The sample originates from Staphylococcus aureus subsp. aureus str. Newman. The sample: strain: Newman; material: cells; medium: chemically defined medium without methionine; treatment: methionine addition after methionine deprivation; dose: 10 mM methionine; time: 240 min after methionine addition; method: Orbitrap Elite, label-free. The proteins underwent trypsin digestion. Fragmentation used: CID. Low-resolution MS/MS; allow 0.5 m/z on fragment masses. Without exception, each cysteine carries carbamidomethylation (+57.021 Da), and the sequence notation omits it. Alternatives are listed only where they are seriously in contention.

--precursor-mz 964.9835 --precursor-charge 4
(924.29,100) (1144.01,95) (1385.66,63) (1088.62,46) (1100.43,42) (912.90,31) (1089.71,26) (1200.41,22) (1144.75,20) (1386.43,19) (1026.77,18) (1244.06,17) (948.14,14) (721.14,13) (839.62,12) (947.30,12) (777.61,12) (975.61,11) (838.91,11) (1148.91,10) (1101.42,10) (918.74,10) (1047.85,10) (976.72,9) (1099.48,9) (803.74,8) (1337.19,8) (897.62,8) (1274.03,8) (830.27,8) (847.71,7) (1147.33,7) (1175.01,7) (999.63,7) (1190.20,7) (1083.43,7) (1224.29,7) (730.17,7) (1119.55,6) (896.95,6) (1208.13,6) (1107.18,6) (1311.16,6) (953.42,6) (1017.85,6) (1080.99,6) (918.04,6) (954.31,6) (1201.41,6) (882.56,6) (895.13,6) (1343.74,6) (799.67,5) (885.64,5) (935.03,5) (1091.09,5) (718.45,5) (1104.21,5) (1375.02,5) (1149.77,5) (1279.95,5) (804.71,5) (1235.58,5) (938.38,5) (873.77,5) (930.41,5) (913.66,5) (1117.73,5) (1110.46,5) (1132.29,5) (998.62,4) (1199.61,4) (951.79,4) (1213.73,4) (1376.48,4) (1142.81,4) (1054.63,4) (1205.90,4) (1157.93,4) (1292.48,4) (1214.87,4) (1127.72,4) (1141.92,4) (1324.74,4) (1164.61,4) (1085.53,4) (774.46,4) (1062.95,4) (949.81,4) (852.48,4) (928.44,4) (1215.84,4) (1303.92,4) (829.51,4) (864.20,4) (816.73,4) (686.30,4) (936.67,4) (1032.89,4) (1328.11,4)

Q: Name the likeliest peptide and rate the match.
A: AFAEEAVKEIPDASISFEVFADDLETMEKEAAILK [99%]

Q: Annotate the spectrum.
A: [(924.29, "y25+++"), (1144.01, "y20++"), (1385.66, "y25++"), (1088.62, "b10+"), (1100.43, "y19++"), (912.90, "y16++"), (1089.71, "b10+ 13C"), (1200.41, "y21++"), (1026.77, "y18++"), (1244.06, "y22++"), (975.61, "b9+"), (838.91, "y15++"), (803.74, "y14++"), (718.45, "b7+")]

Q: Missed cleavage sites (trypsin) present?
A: The missed-cleavage count is 2, with no cut after K8 and K29.

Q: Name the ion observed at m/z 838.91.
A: m/z 838.91 corresponds to y15++, i.e. the last 15 residues (ADDLETMEKEAAILK), charge 2+.